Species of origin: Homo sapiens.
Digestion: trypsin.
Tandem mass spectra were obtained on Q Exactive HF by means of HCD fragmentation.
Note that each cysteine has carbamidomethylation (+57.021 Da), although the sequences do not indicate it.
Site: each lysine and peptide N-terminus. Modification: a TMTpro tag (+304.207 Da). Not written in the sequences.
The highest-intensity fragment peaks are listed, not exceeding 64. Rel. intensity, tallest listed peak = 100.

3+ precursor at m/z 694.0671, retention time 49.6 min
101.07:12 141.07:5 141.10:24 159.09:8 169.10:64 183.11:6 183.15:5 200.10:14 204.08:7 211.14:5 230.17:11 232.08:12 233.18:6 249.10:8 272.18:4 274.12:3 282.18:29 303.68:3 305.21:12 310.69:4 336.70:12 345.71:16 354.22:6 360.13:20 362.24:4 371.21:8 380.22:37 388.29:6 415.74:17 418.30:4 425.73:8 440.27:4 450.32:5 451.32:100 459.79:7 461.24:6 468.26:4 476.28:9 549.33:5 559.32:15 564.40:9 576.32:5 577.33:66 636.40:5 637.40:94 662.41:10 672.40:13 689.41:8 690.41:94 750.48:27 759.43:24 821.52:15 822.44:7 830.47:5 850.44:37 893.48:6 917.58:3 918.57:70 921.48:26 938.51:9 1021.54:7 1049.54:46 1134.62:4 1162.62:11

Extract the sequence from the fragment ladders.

Precursor m/z 694.0671 at 3+ works out to 2079.179 Da neutral mass.

y ions, from the C-terminus, starting at water plus a proton (19.018):
y1 451.32: +432.30 = K(+304.21)
y2 637.40: +186.08 = W
y3 750.48: +113.08 = L/I
y4 821.52: +71.04 = A
y5 918.57: +97.05 = P
Going from the last y ion to the whole peptide (MH+): 1161.62 = a gap, left open

The b ions, taken from the N-terminus, build up from a proton (1.007):
b1 362.24: +361.23 = G with the terminal +304.21
b ion 476.28: +114.04 = a gap consistent with N, or G + G
b ion 577.33: +101.05 = T
b ion 690.41: +113.08 = L/I
b ion 850.44: +160.03 = C(+57.02)
b ion 921.48: +71.04 = A
b ion 1049.54: +128.06 = Q
b ion 1162.62: +113.08 = L/I

So far the sequence reads G(114.04 Da)TLCAQLPALWK, with masses in place of the unread parts. Mass does not tell L from I, so L stands for either.

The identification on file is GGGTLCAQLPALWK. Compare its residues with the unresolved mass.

114.04 = GG (calculated 114.043)
The peptide's calculated mass is 2079.180 Da.

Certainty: high, 99%
Assignments: 101.07 [imm. Q]; 141.10 [int PA-CO]; 159.09 [imm. W]; 169.10 [int PA]; 183.15 [int LP-CO]; 200.10 [int AQ]; 204.08 [int CA-CO]; 211.14 [int LP]; 232.08 [int CA]; 274.12 [int LC]; 282.18 [int LPA]; 305.21 [tag ion]; 310.69 [y2-NH3++]; 360.13 [int CAQ]; 362.24 [b1]; 451.32 [y1]; 459.79 [y5++]; 468.26 [int PALW]; 476.28 [b3]; 549.33 [a4]; 559.32 [b4-H2O]; 577.33 [b4]; 637.40 [y2]; 662.41 [a5]; 672.40 [b5-H2O]; 690.41 [b5]; 750.48 [y3]; 821.52 [y4]; 822.44 [a6]; 850.44 [b6]; 893.48 [a7]; 918.57 [y5]; 921.48 [b7]; 1021.54 [a8]; 1049.54 [b8]; 1134.62 [a9]; 1162.62 [b9]